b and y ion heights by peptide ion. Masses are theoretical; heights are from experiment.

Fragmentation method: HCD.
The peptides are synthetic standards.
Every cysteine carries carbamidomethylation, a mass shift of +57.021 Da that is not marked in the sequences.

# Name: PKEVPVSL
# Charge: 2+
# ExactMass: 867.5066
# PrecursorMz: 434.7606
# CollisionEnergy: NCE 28
Product m/z | I | assignment
132.102 | 0.45 | y1
219.134 | 1.00 | y2
226.155 | 0.09 | b2
276.163 | 0.14 | b5²⁺
318.202 | 0.01 | y3
325.697 | 0.06 | b6²⁺
369.213 | 0.11 | b7²⁺
415.255 | 0.14 | y4
454.266 | 0.32 | b4
551.319 | 0.19 | b5
650.387 | 0.56 | b6
737.419 | 0.27 | b7
771.461 | 0.03 | y7

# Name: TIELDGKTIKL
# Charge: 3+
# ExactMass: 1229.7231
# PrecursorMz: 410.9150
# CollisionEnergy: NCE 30
Product m/z | I | assignment
132.102 | 0.08 | y1
187.144 | 1.00 | y3²⁺
215.139 | 0.40 | b2
260.197 | 0.13 | y2
330.226 | 0.06 | y6²⁺
344.182 | 0.01 | b3
373.281 | 0.02 | y3
387.740 | 0.04 | y7²⁺
444.282 | 0.06 | y8²⁺
474.329 | 0.05 | y4
508.803 | 0.09 | y9²⁺
565.345 | 0.02 | y10²⁺
659.445 | 0.07 | y6
774.472 | 0.14 | y7
887.556 | 0.04 | y8
1016.599 | 0.02 | y9

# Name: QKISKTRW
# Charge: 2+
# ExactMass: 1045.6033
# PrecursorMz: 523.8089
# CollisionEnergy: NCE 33
Product m/z | I | assignment
205.097 | 0.04 | y1
257.161 | 0.08 | b2
370.245 | 0.12 | b3
395.732 | 0.07 | y6²⁺
421.764 | 0.30 | b7²⁺
459.780 | 0.13 | y7²⁺
462.246 | 0.17 | y3
590.341 | 0.21 | y4
677.373 | 0.88 | y5
790.457 | 1.00 | y6

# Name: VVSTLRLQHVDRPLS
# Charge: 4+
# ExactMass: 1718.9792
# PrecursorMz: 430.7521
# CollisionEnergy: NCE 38
Product m/z | I | assignment
106.050 | 0.11 | y1
110.071 | 1.00 | imm(H)
199.144 | 0.12 | b2
219.134 | 0.02 | y2
316.187 | 0.19 | y3
385.250 | 0.03 | b7²⁺
387.224 | 0.02 | b4
412.225 | 0.19 | y7²⁺
472.288 | 0.50 | y4
478.944 | 0.05 | y12³⁺
507.955 | 0.09 | y13³⁺
532.796 | 0.02 | y9²⁺
567.343 | 0.01 | b10²⁺
587.315 | 0.62 | y5
610.847 | 0.09 | y10²⁺
667.389 | 0.25 | y11²⁺
686.383 | 0.59 | y6
717.912 | 0.43 | y12²⁺
761.428 | 0.79 | y13²⁺
823.442 | 0.20 | y7
951.501 | 0.04 | y8
1064.585 | 0.07 | y9

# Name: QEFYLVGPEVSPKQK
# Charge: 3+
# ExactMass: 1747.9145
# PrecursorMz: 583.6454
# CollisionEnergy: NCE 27
Product m/z | I | assignment
147.113 | 0.04 | y1
258.108 | 0.10 | b2
275.171 | 0.02 | y2
294.179 | 0.02 | y5²⁺
343.713 | 0.02 | y6²⁺
403.266 | 0.01 | y3
405.177 | 0.05 | b3
456.761 | 0.39 | y8²⁺
485.272 | 1.00 | y9²⁺
500.319 | 0.13 | y4
534.806 | 0.55 | y10²⁺
568.240 | 0.03 | b4
587.351 | 0.19 | y5
591.348 | 0.41 | y11²⁺
672.880 | 0.21 | y12²⁺
681.324 | 0.06 | b5
686.420 | 0.13 | y6
746.414 | 0.18 | y13²⁺
780.393 | 0.03 | b6
801.912 | 0.02 | b14²⁺
810.935 | 0.04 | y14²⁺
815.462 | 0.06 | y7
837.414 | 0.02 | b7
912.515 | 0.11 | y8
934.467 | 0.02 | b8
969.536 | 0.22 | y9
1063.510 | 0.01 | b9
1068.605 | 0.05 | y10

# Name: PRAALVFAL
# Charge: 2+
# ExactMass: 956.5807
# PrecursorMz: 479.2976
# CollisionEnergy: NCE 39
Product m/z | I | assignment
132.102 | 0.40 | y1
203.139 | 0.24 | y2
254.161 | 0.05 | b2
255.163 | 0.02 | b5²⁺
396.235 | 0.06 | b4
509.319 | 0.54 | b5
608.388 | 1.00 | b6
755.456 | 0.45 | b7
826.493 | 0.09 | b8

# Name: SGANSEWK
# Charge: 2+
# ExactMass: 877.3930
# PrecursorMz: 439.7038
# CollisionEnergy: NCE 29
Product m/z | I | assignment
145.061 | 1.00 | b2
147.113 | 0.28 | y1
216.098 | 0.25 | b3
330.141 | 0.05 | b4
333.192 | 0.87 | y2
367.677 | 0.02 | y6²⁺
462.235 | 0.10 | y3
549.267 | 0.52 | y4
663.310 | 0.87 | y5
734.347 | 0.62 | y6
791.368 | 0.54 | y7

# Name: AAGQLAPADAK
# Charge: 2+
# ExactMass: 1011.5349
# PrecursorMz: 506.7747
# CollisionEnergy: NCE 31
Product m/z | I | assignment
143.081 | 0.33 | b2
147.113 | 0.12 | y1
200.103 | 0.08 | b3
218.150 | 0.17 | y2
251.137 | 0.04 | y5²⁺
286.656 | 0.02 | y6²⁺
328.162 | 0.22 | b4
333.177 | 0.08 | y3
404.214 | 0.02 | y4
407.227 | 0.04 | y8²⁺
435.738 | 0.02 | y9²⁺
441.246 | 0.12 | b5
501.267 | 1.00 | y5
512.283 | 0.06 | b6
572.304 | 0.92 | y6
685.388 | 0.79 | y7
813.446 | 0.04 | y8
870.468 | 0.31 | y9
941.505 | 0.02 | y10

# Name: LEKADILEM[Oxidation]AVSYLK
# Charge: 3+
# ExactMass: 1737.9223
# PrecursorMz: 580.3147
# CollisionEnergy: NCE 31
Product m/z | I | assignment
147.113 | 0.21 | y1
243.134 | 0.24 | b2
260.197 | 0.23 | y2
279.150 | 0.03 | b5²⁺
335.692 | 0.04 | b6²⁺
371.229 | 0.05 | b3
392.234 | 0.02 | b7²⁺
414.220 | 0.09 | y7²⁺
423.260 | 0.14 | y3
442.266 | 0.06 | b4
456.755 | 0.10 | b8²⁺
478.742 | 0.03 | y8²⁺
510.292 | 0.77 | y4
530.273 | 0.07 | b9²⁺
535.284 | 0.03 | y9²⁺
557.293 | 0.34 | b5
565.792 | 0.01 | b10²⁺
609.361 | 0.53 | y5
670.377 | 1.00 | b6
680.398 | 0.72 | y6
748.905 | 0.09 | y13²⁺
783.461 | 0.36 | b7
813.426 | 0.07 | y14²⁺
827.433 | 0.52 | y7
912.504 | 0.19 | b8
956.476 | 0.33 | y8
1059.539 | 0.02 | b9
1069.560 | 0.04 | y9
1130.576 | 0.03 | b10
1368.708 | 0.02 | y12

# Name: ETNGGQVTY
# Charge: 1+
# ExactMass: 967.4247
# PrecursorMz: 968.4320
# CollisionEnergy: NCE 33
Product m/z | I | assignment
231.098 | 0.42 | b2
283.129 | 0.24 | y2
345.140 | 0.34 | b3
402.162 | 0.25 | b4
459.183 | 0.46 | b5
510.256 | 0.19 | y4
587.242 | 1.00 | b6
686.310 | 0.43 | b7

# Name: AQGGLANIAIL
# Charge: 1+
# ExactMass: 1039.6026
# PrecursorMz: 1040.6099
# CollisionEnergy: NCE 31
Product m/z | I | assignment
200.103 | 0.13 | b2
257.124 | 0.11 | b3
314.146 | 0.23 | b4
427.230 | 0.47 | b5
498.267 | 0.39 | b6
612.310 | 0.45 | b7
725.394 | 1.00 | b8
796.431 | 0.60 | b9
909.515 | 0.22 | b10

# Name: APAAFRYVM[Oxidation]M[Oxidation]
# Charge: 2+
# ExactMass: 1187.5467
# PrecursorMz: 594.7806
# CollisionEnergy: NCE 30
Product m/z | I | assignment
166.053 | 0.36 | y1
169.097 | 0.55 | b2
240.134 | 0.42 | b3
311.171 | 0.19 | b4
313.089 | 0.39 | y2
412.157 | 0.05 | y3
510.736 | 0.02 | y8²⁺
512.258 | 0.10 | b9²⁺
559.262 | 1.00 | y9²⁺
575.220 | 0.03 | y4
614.341 | 0.09 | b6
731.321 | 0.13 | y5
777.404 | 0.09 | b7
876.473 | 0.29 | b8
878.390 | 0.38 | y6
949.427 | 0.45 | y7
1020.464 | 0.60 | y8
1023.508 | 0.16 | b9
1117.517 | 0.06 | y9

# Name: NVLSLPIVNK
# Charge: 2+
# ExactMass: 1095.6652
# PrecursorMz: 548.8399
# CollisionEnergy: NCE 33
Product m/z | I | assignment
147.113 | 0.09 | y1
214.119 | 0.77 | b2
261.156 | 0.26 | y2
285.684 | 0.02 | y5²⁺
327.203 | 0.23 | b3
360.224 | 0.27 | y3
414.235 | 0.05 | b4
473.308 | 0.02 | y4
570.361 | 1.00 | y5
624.372 | 0.02 | b6
683.445 | 0.17 | y6
770.477 | 0.44 | y7
883.561 | 0.82 | y8

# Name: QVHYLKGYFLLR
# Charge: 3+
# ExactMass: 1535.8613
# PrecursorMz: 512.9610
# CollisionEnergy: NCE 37
Product m/z | I | assignment
175.119 | 0.51 | y1
228.134 | 0.03 | b2
274.681 | 0.03 | y4²⁺
288.203 | 0.29 | y2
356.213 | 0.01 | y5²⁺
365.193 | 0.13 | b3
401.287 | 0.61 | y3
448.771 | 0.18 | y7²⁺
505.313 | 0.03 | y8²⁺
528.257 | 0.04 | b4
548.355 | 0.93 | y4
586.845 | 0.05 | y9²⁺
641.341 | 0.04 | b5
655.374 | 0.09 | y10²⁺
711.419 | 0.25 | y5
768.440 | 1.00 | y6
769.436 | 0.39 | b6
896.535 | 0.28 | y7
1009.619 | 0.20 | y8
1172.683 | 0.10 | y9